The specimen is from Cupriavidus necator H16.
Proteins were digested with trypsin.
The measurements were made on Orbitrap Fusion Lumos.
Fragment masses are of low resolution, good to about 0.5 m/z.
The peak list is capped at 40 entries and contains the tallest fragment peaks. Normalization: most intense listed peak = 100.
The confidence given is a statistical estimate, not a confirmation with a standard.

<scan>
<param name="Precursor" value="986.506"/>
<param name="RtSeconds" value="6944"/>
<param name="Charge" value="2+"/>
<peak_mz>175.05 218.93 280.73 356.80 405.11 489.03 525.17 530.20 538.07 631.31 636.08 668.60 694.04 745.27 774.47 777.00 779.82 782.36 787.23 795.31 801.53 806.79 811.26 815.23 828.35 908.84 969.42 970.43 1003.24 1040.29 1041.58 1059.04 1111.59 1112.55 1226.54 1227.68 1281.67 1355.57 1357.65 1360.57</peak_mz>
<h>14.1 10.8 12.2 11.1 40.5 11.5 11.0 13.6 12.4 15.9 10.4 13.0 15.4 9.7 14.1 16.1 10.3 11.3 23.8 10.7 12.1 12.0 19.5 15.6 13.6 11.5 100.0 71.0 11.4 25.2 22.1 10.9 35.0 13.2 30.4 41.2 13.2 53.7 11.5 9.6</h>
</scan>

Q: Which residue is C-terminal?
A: Arginine [R].

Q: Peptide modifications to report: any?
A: Yes, oxidation on M4.

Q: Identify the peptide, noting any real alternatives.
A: LLDM(+15.99)QEDAAPQLLLTER 0.99

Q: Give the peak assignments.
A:
m/z 175.05: y1
m/z 405.11: y3
m/z 631.31: y5
m/z 969.42: y8
m/z 1111.59: y10
m/z 1226.54: y11
m/z 1355.57: y12
m/z 489.03: b4
m/z 1003.24: b9
m/z 806.79: y14-H2O++
m/z 970.43: y8 isotope
m/z 1112.55: y10 isotope

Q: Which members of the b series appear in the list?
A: b4 and b9.

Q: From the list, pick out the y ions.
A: y1, y3, y5, y8, y10, y11 and y12.

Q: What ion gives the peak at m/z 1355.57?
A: m/z 1355.57, ion y12, the last 12 residues (EDAAPQLLLTER), charge 1+.

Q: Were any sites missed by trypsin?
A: Missed cleavages: none.